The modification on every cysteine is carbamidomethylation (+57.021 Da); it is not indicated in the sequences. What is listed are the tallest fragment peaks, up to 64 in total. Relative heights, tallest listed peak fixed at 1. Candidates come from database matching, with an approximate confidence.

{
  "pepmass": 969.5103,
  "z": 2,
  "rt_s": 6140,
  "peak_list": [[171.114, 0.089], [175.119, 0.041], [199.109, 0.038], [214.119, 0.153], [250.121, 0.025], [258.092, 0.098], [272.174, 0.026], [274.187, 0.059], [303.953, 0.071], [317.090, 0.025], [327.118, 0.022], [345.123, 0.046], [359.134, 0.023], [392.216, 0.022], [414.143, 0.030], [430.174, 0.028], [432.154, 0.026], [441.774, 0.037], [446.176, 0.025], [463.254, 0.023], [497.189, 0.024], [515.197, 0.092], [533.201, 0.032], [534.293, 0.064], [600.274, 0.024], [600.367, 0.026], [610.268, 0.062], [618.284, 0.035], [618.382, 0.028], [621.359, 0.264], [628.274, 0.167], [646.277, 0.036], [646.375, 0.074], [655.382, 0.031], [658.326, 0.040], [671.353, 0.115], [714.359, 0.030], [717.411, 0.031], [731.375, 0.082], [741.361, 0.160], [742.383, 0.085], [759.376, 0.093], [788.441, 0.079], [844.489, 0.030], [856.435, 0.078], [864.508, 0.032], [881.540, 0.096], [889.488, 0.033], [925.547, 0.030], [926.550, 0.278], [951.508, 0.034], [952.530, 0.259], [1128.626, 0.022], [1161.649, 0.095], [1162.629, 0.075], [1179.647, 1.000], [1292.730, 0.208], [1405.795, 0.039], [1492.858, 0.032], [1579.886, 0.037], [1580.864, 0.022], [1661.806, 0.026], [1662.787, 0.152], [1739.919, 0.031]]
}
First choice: TPCSSLLPLLNAHAATSGK (confidence 0.99)
Theoretical neutral mass: 1937.0040 Da | Matched intensity: 58% | Bond coverage: 12 of 18 | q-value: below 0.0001 | Source protein: SPATS2-like protein (SPATS2L, Q9NUQ6) | Protein's organism: Homo sapiens | Residues whose order the peaks leave open: T1-P2, L9-N11, T16-K19
Assigned peaks:
ion	m/z
y4	392.216
y5	463.254
y6	534.293
y7	671.353
y8	742.383
y12	1179.647
y13	1292.730
y14	1405.795
y15	1492.858
y16	1579.886
y17	1739.919
b2	199.109
b3	359.134
b4	446.176
b5	533.201
b6	646.277
b7	759.376
b8	856.435
y12-18	1161.649
y12-17	1162.629
b5-18	515.197
b6-18	628.274
b7-18	741.361
b9-18	951.508
a2	171.114
a7	731.375
int. PC	258.092
int. PCS	345.123
int. PCSS	432.154
int. PCSSLL	658.326

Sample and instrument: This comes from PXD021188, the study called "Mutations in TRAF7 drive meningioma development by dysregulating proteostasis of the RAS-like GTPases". Organism: Homo sapiens. The study asks how loss of the E3 ubiquitin ligase TRAF7, mutated in meningioma, rewires the proteome of primary meningeal cells. These shotgun proteome runs likely compare TRAF7 knockdown (shTRAF7) with GFP control knockdown (shGFP), in triplicate. Sample conditions: material: primary meningeal cells; extract: tryptic digest, total proteome. The protein sample was treated with trypsin for digestion. The instrument was Q Exactive HF.